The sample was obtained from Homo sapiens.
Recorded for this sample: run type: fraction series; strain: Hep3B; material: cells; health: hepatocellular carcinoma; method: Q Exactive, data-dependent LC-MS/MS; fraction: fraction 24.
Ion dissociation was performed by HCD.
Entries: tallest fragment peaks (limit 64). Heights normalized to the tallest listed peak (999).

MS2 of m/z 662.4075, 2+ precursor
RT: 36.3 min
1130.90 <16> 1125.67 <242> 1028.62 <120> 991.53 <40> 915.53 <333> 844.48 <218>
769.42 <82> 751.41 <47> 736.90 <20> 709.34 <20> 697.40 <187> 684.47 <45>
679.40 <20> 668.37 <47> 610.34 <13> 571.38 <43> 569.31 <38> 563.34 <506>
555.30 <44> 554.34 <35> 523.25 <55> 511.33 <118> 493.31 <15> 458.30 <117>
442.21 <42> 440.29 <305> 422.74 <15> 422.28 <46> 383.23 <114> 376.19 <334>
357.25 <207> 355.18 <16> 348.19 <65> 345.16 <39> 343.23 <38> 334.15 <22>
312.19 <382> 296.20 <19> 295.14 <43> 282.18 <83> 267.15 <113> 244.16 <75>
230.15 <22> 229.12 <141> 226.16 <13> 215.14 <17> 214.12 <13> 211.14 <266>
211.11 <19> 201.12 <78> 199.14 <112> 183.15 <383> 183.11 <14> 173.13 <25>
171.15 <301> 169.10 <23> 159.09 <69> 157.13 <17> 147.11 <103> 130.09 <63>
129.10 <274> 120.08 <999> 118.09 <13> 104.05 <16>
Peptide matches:
* VVPLAC(cam)LLTPLK (confident)
Formula: C62H110N14O15S | Protein match: Protein transport protein Sec23B (SEC23B, Q15437) | Residues: 35-46 | Species: Homo sapiens | Measured neutral mass: 1322.800 Da
Assigned peaks:
147.11: y1 +K
357.25: y3 +PL
458.30: y4 +T
571.38: y5 +L
684.47: y6 +L
915.53: y8 +AC(cam)
1028.62: y9 +L
1125.67: y10 +P
563.34: y10^2+
199.14: b2 +VV
296.20: b3 +P
129.10: y1-H2O
130.09: y1-NH3
440.29: y4-H2O
171.15: a2
282.18: internal-PLA
312.19: internal-LTP
345.16: internal-LAC(cam)
442.21: internal-PLAC(cam)
555.30: internal-PLAC(cam)L